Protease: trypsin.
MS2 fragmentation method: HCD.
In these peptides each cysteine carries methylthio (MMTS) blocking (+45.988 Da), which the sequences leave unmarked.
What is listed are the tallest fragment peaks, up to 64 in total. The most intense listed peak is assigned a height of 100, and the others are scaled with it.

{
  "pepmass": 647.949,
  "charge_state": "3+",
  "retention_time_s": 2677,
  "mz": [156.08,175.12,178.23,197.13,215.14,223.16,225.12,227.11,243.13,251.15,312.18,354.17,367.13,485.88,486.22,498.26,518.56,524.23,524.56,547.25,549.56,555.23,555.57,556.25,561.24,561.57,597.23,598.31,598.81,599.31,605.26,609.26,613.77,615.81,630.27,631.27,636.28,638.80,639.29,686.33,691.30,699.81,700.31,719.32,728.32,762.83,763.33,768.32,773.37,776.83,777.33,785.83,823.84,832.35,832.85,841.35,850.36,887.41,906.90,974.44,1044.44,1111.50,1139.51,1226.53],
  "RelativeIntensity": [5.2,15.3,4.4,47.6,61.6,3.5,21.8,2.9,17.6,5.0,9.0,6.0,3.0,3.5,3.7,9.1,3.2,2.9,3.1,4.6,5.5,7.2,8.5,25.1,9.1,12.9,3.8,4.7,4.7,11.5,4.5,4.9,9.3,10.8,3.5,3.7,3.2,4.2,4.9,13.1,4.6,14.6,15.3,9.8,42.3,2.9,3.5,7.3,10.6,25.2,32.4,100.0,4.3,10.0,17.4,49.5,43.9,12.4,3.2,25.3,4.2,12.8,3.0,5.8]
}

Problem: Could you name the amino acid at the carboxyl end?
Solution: Arginine (R).

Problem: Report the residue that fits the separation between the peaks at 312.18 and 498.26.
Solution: The spacing comes out at 186.08. That corresponds to tryptophan (W), residue mass 186.08.

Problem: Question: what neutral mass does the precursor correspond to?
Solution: First m/z − 1.00728, then × 3: 1940.825 Da.

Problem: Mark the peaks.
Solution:
175.12,y1
215.14,a2
225.12,b2-H2O
243.13,b2
312.18,y2
354.17,b3-H2O
498.26,y3
524.23,y14^3
524.56,y14^3 iso1
547.25,y9-H2O^2
556.25,y9^2
599.31,y4
605.26,y10-NH3^2
613.77,y10^2
686.33,y5
691.30,y12-NH3^2
699.81,y12^2
700.31,y12^2 iso1
719.32,y13-H2O^2
728.32,y13^2
773.37,y6
776.83,y14-H2O^2
777.33,y14-NH3^2
785.83,y14^2
841.35,y15-H2O^2
850.36,y15^2
887.41,y7
906.90,y16^2
974.44,y8
1111.50,y9
1226.53,y10

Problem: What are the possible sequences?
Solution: ELEN[Deamidated]GTADHSNSSTWHR (99%)